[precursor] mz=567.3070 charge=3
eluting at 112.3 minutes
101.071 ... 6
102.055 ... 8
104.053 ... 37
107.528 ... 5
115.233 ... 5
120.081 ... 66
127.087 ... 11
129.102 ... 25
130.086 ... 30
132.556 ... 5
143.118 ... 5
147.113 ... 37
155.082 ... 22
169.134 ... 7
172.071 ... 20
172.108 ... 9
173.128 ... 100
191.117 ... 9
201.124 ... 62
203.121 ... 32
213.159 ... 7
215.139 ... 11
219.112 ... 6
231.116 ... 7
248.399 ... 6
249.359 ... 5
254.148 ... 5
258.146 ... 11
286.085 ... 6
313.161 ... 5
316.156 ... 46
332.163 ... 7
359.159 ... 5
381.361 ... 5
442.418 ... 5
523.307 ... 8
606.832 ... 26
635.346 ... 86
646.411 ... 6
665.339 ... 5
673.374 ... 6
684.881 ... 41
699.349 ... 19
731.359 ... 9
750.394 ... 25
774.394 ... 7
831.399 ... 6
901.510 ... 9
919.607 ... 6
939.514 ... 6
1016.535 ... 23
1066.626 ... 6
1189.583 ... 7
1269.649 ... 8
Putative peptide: SLMVGPVDEVRELQK
Certainty: 99%
Chemical formula: C73H126N20O24S
Theoretical neutral mass: 1698.8975 Da
Precursor mass error: +1.0 ppm
Share of listed intensity explained: 64%
Cleavages seen: 7 of 14
Species: Homo sapiens
Neutral mass: 1698.899 Da
Order not shown by the fragments: S1-L2, P6-V7, E9-Q14
Fragment assignments:
  147.113 y1+
  901.510 y7+
  1016.535 y8+
  606.832 y10++
  635.346 y11++
  684.881 y12++
  750.394 y13++
  201.124 b2+
  332.163 b3+
  129.102 y1-H2O+
  130.086 y1-NH3+
  258.146 y2-NH3+
  173.128 a2+
  127.087 internal GP-CO
  155.082 internal GP
  203.121 internal MV-CO
  231.116 internal MV
  254.148 internal VGP
  101.071 imm(Q)
  102.055 imm(E)
  104.053 imm(M)

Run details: The sample material stems from Homo sapiens. MS/MS fragmentation: HCD.